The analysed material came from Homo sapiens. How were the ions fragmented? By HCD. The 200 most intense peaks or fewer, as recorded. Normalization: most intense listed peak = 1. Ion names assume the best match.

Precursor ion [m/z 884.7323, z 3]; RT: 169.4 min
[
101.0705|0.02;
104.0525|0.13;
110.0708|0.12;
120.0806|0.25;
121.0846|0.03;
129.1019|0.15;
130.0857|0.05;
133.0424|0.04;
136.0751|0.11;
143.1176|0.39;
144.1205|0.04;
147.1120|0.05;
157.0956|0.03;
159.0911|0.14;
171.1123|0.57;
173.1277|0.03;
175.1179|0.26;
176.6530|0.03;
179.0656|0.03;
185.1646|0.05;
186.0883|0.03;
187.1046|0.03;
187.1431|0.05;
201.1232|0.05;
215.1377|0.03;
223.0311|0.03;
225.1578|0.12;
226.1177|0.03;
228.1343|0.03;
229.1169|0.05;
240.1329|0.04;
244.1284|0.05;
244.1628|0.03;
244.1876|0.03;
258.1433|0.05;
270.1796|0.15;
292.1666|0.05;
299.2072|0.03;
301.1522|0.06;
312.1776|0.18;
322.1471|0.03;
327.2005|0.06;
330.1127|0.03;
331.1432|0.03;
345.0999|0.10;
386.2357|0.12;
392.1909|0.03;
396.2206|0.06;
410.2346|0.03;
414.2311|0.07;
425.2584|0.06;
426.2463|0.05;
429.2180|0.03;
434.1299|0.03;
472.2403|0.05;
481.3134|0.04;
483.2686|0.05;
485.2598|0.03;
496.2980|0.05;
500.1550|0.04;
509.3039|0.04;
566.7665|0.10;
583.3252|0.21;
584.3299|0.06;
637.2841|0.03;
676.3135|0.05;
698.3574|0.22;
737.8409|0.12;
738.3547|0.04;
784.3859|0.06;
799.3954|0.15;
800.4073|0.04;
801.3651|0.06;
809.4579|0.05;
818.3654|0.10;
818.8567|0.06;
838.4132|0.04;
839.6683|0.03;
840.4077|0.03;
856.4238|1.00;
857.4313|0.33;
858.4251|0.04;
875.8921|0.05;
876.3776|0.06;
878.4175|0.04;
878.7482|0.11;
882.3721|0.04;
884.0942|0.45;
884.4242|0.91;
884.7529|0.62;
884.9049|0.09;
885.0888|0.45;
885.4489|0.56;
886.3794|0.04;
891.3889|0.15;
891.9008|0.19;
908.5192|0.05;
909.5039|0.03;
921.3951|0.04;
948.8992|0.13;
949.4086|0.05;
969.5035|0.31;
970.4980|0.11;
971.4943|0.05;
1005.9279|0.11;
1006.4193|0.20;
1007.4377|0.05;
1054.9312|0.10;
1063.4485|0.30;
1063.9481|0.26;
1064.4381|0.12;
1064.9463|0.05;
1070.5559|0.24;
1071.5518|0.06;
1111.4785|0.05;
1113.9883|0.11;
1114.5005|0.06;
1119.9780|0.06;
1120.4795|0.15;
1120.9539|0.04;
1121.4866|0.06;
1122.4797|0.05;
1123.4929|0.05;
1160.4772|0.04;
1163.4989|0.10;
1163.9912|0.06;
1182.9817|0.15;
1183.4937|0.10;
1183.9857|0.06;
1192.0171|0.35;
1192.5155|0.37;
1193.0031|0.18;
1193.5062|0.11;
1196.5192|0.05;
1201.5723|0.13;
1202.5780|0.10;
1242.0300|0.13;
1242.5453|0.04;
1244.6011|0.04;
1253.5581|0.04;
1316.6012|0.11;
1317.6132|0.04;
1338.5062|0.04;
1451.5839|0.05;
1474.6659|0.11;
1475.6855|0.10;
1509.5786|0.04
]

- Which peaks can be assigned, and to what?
  - 175.1179: y1 +R
- 312.1776: y2 +H
- 425.2584: y3 +L
- 496.2980: y4 +A
- 583.3252: y5 +S
- 292.1666: y5++
- 698.3574: y6 +D
- 799.3954: y7 +T
- 856.4238: y8 +G
- 969.5035: y9 +I
- 485.2598: y9++
- 1070.5559: y10 +T
- 1201.5723: y11 +M
- 1316.6012: y12 +D
- 1474.6659: y14 +GT
- 737.8409: y14++
- 891.3889: y16++ +FC(cam)
- 948.8992: y17++ +D
- 1005.9279: y18++ +N
- 1063.4485: y19++ +D
- 1119.9780: y20++ +I
- 1163.4989: y21++ +S
- 1192.0171: y22++ +G
- 171.1123: b2 +GL
- 270.1796: b3 +V
- 327.2005: b4 +G
- 414.2311: b5 +S
- 1451.5839: b14
- 838.4132: y8-H2O
- 882.3721: y16-H2O++
- 1054.9312: y19-NH3++
- 1111.4785: y20-NH3++
- 1182.9817: y22-H2O++
- 396.2206: b5-H2O
- 509.3039: b6-H2O
- 1160.4772: b11-H2O
- 143.1176: a2
- 299.2072: a4
- 386.2357: a5
- 878.7482: prec-H2O+++
- 129.1019: internal VG-CO
- 157.0956: internal VG
- 173.1277: internal SI-CO
- 187.1431: internal TI-CO
- 201.1232: internal SI
- 215.1377: internal TI
- 226.1177: internal VGS-H2O
- 229.1169: internal ID
- 240.1329: internal GSI-H2O
- 244.1284: internal VGS
- 258.1433: internal GSI
- 345.0999: internal DND
- 434.1299: internal C(cam)GTD
- 104.0525: M immonium
- 110.0708: H immonium
- 120.0806: F immonium
- 133.0424: C(cam) immonium
- 121.0846: F immonium 13C
- 144.1205: a2 13C
- 584.3299: y5 13C
- 857.4313: y8 13C
- 949.4086: y17++ 13C
- 1063.9481: y19++ 13C
- 1071.5518: y10 13C
- 1120.4795: y20++ 13C
- 1163.9912: y21++ 13C
- 1183.4937: y22-H2O++ 13C
- 1183.9857: y22-H2O++ 13C2
- 1192.5155: y22++ 13C
- 1202.5780: y11 13C
- 1317.6132: y12 13C

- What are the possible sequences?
  GLVGSIDNDFC(cam)GTDMTIGTDSALHR
Probability correct: 0.90
Competing matches: none found

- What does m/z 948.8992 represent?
  m/z 948.8992 is y17++: the last 17 residues (DFCGTDMTIGTDSALHR), charge 2+.